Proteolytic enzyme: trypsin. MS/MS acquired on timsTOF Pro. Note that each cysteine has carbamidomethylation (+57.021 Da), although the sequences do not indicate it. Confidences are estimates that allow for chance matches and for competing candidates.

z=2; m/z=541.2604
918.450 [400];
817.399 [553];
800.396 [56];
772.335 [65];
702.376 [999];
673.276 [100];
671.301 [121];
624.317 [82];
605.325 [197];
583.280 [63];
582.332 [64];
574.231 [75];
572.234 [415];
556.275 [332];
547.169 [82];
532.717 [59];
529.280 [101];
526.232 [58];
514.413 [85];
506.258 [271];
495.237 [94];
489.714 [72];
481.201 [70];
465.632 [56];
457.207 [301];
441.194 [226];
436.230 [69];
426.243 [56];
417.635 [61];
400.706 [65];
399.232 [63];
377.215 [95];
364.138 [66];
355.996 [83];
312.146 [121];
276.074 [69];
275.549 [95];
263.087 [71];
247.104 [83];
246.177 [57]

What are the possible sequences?
YTDPVEMVK [near certain, 99%]

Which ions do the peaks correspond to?
m/z 246.177: y2
m/z 247.104: b2-H2O
m/z 377.215: y3
m/z 441.194: int(DPVE)
m/z 457.207: int(PVEM)
m/z 506.258: y4
m/z 556.275: int(PVEMV)
m/z 605.325: y5
m/z 702.376: y6
m/z 817.399: y7
m/z 918.450: y8

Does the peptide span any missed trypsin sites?
Zero missed sites.

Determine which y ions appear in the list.
y2, y3, y4, y5, y6, y7 and y8.